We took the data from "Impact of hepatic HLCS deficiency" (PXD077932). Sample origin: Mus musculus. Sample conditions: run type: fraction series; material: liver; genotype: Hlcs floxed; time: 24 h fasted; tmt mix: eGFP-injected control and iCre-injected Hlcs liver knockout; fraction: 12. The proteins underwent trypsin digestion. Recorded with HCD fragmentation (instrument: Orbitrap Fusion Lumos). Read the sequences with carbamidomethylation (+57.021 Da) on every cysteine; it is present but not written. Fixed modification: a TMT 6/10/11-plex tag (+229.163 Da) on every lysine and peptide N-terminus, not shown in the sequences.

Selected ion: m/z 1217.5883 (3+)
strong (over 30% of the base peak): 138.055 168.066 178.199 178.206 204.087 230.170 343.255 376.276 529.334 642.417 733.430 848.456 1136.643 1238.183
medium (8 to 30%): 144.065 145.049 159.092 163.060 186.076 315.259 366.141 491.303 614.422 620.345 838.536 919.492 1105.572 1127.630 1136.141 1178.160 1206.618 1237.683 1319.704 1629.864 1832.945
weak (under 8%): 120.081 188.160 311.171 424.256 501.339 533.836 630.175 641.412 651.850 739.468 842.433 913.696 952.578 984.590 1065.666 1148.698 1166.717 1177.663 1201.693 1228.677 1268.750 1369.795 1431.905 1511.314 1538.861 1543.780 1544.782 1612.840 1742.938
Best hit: LWLPVN[Glycan:HexNAc2Hex6]LTWADLEDK with an M+1 precursor
Reliability: highly likely
Modifications: an N-glycan of composition HexNAc2Hex6 on N6; Intensity explained: 77%; Bonds covered: 14 of 14; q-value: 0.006; Source protein: Ceramide synthase 2 (Cers2, Q924Z4); Protein positions: 14-28; Stretches of unproven order: none
Ions assigned:
m/z 138.055: HexNAc fragment
m/z 144.065: HexNAc fragment
m/z 159.092: immonium W
m/z 168.066: HexNAc-2H2O
m/z 186.076: HexNAc-H2O
m/z 204.087: HexNAc
m/z 230.170: tag ion
m/z 311.171: internal PVN
m/z 315.259: a1
m/z 343.255: b1
m/z 366.141: HexHexNAc
m/z 376.276: y1
m/z 424.256: internal LPVN
m/z 491.303: y2
m/z 501.339: a2
m/z 529.334: b2
m/z 614.422: a3
m/z 620.345: y3
m/z 642.417: b3
m/z 733.430: y4
m/z 739.468: b4
m/z 838.536: b5
m/z 848.456: y5
m/z 919.492: y6
m/z 952.578: b6
m/z 1065.666: b7
m/z 1105.572: y7
m/z 1136.141: Y0++
m/z 1136.643: Y0++ isotope
m/z 1148.698: b8-H2O
m/z 1166.717: b8
m/z 1206.618: y8
m/z 1237.683: Y1++
m/z 1238.183: Y1++ isotope
m/z 1319.704: y9
m/z 1538.861: b11
m/z 1612.840: y12-NH3
m/z 1629.864: y12
m/z 1742.938: y13